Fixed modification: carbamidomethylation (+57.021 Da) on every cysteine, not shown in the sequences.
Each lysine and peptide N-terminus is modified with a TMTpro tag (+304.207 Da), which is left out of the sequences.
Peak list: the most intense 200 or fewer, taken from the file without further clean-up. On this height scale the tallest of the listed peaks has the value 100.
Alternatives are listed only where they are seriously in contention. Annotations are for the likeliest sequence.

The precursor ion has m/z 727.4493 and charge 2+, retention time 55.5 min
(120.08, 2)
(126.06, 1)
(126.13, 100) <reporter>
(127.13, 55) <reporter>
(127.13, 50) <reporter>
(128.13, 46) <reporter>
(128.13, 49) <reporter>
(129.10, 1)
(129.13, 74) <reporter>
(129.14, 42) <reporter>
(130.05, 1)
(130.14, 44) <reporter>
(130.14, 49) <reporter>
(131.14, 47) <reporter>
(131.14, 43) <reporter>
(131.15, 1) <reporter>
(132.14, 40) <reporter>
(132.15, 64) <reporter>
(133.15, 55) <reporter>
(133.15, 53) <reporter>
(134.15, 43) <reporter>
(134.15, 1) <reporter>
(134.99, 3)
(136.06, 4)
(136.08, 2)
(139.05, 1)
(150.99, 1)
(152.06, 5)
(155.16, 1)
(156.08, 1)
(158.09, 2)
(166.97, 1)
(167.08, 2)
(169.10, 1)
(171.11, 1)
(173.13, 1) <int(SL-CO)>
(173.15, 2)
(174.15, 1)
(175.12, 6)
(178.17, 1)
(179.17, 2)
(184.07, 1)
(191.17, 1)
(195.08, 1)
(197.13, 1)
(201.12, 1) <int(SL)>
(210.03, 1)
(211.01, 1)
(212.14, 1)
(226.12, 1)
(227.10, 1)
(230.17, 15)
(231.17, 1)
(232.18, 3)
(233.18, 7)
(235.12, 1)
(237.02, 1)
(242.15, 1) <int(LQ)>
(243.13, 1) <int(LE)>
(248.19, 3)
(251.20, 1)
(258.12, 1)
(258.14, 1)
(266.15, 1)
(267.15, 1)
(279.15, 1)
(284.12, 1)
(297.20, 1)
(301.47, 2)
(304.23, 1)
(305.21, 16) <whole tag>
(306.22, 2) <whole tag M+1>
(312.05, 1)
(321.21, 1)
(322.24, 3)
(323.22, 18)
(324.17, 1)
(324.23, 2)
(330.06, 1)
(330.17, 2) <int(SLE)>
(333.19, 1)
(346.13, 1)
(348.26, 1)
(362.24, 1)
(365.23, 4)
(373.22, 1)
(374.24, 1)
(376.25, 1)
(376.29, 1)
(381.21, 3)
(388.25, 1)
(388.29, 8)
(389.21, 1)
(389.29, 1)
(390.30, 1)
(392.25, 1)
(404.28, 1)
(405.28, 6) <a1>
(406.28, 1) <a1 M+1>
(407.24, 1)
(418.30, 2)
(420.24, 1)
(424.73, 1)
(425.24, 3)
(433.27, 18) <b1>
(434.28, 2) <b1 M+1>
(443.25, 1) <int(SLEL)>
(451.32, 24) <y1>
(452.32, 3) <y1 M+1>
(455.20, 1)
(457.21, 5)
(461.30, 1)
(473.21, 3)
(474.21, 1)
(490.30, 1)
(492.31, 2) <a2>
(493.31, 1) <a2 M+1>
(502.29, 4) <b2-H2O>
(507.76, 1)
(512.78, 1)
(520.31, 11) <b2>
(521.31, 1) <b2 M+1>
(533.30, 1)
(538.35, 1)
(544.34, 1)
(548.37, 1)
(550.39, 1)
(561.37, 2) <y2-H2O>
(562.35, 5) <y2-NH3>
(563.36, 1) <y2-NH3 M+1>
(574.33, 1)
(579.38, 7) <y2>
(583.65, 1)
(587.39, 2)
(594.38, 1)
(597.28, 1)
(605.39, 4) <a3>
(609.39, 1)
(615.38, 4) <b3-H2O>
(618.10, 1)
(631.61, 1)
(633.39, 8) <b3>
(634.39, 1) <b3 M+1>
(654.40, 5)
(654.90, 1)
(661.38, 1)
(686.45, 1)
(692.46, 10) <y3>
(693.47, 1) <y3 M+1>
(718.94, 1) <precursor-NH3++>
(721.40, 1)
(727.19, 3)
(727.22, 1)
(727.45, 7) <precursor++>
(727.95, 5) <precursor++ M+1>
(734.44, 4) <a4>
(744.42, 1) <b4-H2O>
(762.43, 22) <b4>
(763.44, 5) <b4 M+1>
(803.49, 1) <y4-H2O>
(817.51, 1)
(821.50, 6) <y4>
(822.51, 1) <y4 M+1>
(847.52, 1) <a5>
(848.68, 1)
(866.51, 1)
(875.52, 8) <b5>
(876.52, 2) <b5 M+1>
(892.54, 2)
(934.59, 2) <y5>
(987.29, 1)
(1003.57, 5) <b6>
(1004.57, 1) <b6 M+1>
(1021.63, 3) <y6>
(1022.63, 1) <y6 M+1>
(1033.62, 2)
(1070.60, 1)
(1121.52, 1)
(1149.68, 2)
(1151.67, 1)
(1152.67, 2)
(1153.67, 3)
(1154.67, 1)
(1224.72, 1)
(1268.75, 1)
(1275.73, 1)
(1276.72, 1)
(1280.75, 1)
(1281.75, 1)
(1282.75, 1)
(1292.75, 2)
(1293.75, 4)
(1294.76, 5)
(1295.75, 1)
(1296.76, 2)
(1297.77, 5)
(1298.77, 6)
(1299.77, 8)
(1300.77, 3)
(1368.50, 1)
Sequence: QSLELQK [fairly high]; QSLEIQK [very low]
These differ only by I and L, which have the same mass.
PTMs: only the fixed ones | Formula: C52[13C]14H114N12[15N]4O19 | Matched intensity: 81% | Bonds covered: 6 of 6 | Order taken from the database: none

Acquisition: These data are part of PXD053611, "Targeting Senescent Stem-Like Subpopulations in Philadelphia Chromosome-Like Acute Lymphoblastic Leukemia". Sample species: Mus musculus. Recorded for this sample: run type: fraction series; material: leukemia cells from xenograft; health: CRLF2-rearranged Ph-like B-cell acute lymphoblastic leukemia; treatment: ruxolitinib in vivo; extract: TiO2 phosphopeptide enrichment; mixed channels: ruxolitinib 0, 3, 7, 28, 56 days in two xenograft models; fraction: 17. Proteins were proteolysed with trypsin. The peptide ions were fragmented by HCD; the mass spectrometer was Q Exactive HF.